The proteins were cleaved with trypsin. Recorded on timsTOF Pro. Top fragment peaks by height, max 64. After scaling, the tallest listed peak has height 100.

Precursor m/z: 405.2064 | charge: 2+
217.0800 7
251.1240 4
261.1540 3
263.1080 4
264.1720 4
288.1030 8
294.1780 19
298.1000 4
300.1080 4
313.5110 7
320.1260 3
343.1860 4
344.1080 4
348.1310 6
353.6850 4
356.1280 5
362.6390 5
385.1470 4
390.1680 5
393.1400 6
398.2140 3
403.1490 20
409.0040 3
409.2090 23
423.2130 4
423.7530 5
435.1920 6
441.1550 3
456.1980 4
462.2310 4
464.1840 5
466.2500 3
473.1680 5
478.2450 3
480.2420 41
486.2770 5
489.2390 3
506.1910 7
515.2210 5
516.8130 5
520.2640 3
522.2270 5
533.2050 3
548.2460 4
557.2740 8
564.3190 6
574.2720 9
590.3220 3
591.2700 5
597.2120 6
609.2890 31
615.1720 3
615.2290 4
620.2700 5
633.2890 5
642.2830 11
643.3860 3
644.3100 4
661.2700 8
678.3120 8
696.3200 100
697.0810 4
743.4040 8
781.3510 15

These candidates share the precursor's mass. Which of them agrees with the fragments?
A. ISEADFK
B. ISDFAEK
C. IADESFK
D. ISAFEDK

The answer is A.

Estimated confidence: 98%
What each peak is:
217.08 → internal-SE
294.18 → y2
403.15 → internal-SEAD
409.21 → y3
462.23 → y4-H2O
480.24 → y4
591.27 → y5-H2O
609.29 → y5
678.31 → y6-H2O
696.32 → y6